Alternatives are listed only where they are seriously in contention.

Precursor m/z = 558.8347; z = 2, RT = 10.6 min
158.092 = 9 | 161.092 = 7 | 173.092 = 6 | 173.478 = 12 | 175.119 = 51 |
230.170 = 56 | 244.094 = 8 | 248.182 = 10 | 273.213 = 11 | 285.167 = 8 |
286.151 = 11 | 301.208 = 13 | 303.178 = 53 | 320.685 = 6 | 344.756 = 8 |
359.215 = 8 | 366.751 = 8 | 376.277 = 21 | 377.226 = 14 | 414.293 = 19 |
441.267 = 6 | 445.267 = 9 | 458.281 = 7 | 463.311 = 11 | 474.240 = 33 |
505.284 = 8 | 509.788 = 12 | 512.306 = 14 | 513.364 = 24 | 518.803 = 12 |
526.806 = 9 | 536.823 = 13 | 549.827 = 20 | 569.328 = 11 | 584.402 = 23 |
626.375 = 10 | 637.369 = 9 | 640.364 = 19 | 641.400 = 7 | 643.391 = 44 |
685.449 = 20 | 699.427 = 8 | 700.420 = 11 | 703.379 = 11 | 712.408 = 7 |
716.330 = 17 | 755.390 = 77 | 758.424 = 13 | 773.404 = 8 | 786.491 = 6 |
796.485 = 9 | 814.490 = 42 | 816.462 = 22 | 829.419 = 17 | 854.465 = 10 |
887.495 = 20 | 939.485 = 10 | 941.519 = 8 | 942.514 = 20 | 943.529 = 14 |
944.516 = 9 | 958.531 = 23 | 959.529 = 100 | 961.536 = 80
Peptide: (tmt)-ALVATEQR
Confidence in the match: 99%
Alternatives: none found
Mods: a TMT 6/10/11-plex tag on the N-terminus
Elemental formula: C45[13C]4H86N13[15N]O15
Mass error: +4.2 ppm
Intensity explained: 34%
Bonds covered: 7 of 7
Peak assignments: y(1) at 175.119, y(2) at 303.178, y(6) at 703.379, y(7) at 816.462, b(1) at 301.208, b(2) at 414.293, b(3) at 513.364, b(4) at 584.402, b(5) at 685.449, b(6) at 814.490, y(1)-NH3 at 158.092, y(2)-H2O at 285.167, y(2)-NH3 at 286.151, b(6)-H2O at 796.485, a(1) at 273.213, a(6) at 786.491, prec-H2O++ at 549.827, tag ion at 230.170

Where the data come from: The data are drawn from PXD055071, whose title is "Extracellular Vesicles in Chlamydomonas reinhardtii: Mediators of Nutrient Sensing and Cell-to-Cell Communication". The material is from Chlamydomonas reinhardtii. Experimental condition: material: extracellular vesicles from culture medium. Proteolytic enzyme: trypsin. Fragmentation: HCD; instrument: Orbitrap Fusion.